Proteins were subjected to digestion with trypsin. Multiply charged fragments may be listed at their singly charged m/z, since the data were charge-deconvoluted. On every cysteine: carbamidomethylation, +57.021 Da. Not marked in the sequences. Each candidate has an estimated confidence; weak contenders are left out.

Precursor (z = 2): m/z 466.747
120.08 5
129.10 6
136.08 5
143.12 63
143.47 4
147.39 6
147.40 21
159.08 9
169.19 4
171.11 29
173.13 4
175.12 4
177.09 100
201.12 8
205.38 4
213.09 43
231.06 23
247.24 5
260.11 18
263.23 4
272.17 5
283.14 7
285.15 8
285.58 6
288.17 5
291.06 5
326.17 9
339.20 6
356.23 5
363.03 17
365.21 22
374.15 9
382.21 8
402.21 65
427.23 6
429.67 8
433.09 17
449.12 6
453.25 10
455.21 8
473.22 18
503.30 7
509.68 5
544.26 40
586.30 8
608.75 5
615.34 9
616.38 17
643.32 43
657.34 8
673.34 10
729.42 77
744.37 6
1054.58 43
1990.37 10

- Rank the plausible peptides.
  {"AVGGVCVLSA": "98%"}

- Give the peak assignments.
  {"y2+": 177.09, "b2+": 171.11, "b4+": 285.15, "b6+": 544.26, "b7+": 643.32, "y2-H2O+": 159.08, "y8-H2O+": 744.37, "a2+": 143.12, "int GGVC": 374.15}

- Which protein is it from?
  Large ribosomal subunit protein uL15 (LOC113508582, A0A7E5X521, Trichoplusia ni), residues 139 to 148.